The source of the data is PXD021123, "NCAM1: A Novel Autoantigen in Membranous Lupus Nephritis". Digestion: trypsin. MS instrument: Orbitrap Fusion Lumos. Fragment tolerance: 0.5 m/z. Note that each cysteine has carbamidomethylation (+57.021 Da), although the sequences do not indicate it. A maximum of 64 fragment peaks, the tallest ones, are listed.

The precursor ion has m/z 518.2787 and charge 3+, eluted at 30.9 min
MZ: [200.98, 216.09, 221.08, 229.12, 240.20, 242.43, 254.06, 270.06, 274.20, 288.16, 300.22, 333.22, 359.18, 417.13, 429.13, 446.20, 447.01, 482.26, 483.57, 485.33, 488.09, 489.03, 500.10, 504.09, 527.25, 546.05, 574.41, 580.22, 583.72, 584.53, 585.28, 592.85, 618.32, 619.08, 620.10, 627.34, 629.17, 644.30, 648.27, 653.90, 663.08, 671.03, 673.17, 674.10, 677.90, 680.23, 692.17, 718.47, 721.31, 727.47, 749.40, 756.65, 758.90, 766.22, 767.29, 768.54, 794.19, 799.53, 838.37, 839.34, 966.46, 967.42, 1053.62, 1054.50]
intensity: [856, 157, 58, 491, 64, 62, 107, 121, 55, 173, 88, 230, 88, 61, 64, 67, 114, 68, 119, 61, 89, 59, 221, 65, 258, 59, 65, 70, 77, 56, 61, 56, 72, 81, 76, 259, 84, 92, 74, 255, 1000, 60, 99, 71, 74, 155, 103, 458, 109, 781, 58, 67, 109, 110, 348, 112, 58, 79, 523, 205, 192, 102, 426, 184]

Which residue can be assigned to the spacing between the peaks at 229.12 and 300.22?
gap=71.10; residue=alanine (A); residue mass=71.04

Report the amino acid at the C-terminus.
K (lysine).

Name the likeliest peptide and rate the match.
VEASISKASSFLGEK
Estimated confidence: confident, 99%

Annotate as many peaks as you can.
  200.98 a2
  229.12 b2
  300.22 b3
  333.22 y3
  359.18 a4
  446.20 y4
  482.26 b5-H2O
  483.57 y9++
  500.10 b5
  527.25 y10++
  583.72 y11++
  618.32 y12-H2O++
  627.34 y12++
  653.90 y13-H2O++
  663.08 y13++
  680.23 y6
  718.47 y14-H2O++
  727.47 y14++
  767.29 y7
  838.37 y8
  839.34 y8 isotope
  966.46 y9
  967.42 y9 isotope
  1053.62 y10
  1054.50 y10 isotope

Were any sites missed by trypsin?
1 altogether: after K7.

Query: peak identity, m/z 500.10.
The peak at m/z 500.10 belongs to b5, i.e. the first 5 residues (VEASI), charge 1+.

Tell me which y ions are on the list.
y3, y4, y6, y7, y8, y9, y10, y11, y12, y13 and y14.